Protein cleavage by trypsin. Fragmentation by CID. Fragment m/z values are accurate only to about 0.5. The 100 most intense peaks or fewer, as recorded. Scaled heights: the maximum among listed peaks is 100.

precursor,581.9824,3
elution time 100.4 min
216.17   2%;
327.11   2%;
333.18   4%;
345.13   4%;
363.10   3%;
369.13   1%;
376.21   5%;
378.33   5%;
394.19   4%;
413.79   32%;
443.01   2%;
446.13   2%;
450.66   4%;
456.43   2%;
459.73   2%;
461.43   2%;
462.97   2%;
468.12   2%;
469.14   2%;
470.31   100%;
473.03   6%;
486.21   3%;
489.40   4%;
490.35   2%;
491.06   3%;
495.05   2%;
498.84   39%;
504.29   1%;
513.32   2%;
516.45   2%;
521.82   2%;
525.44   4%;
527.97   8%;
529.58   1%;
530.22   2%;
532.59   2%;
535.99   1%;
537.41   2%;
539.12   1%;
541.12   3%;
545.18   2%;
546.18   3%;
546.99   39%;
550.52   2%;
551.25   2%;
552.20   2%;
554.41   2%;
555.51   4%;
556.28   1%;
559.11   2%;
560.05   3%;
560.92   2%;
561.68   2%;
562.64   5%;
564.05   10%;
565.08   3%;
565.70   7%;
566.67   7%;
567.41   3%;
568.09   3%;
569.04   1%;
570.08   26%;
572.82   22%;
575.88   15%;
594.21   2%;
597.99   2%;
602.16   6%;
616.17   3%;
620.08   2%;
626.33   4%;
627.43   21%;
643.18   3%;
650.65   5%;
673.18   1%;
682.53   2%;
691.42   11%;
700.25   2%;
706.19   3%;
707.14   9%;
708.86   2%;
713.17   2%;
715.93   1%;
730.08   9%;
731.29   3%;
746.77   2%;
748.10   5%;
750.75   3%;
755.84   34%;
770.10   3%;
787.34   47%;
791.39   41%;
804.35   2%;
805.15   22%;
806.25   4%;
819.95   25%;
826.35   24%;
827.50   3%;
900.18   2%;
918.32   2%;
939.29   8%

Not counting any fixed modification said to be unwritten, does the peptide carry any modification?
Affirmative: a TMT 6/10/11-plex tag on the N-terminus.

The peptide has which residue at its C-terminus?
S (serine).

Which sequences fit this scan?
[TMT6plex]-GLLLEALGQEQEAGS (99%)

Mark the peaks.
470.31 (b7 2+), 791.39 (b13 2+), 498.84 (b8 2+), 755.84 (b12 2+), 413.79 (b6 2+), 819.95 (b14 2+), 826.35 (b6), 805.15 (y8), 627.43 (b10 2+), 575.88 (precursor-H2O 3+), 691.42 (b11 2+), 730.08 (y7-H2O), 473.03 (y5-H2O), 748.10 (y7), 626.33 (b4), 806.25 (y8 iso1), 491.06 (y5), 827.50 (b6 iso1), 363.10 (y4), 620.08 (y6)

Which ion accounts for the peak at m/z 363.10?
It is y4 at m/z 363.10: the last 4 residues (EAGS), charge 1+.

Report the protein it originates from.
PRA1 family protein 2 (Praf2, Q9JIG8), residues 164 to 178 (shared; other genes: 1).

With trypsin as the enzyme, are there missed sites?
None present.

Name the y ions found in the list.
y4, y5, y6, y7 and y8.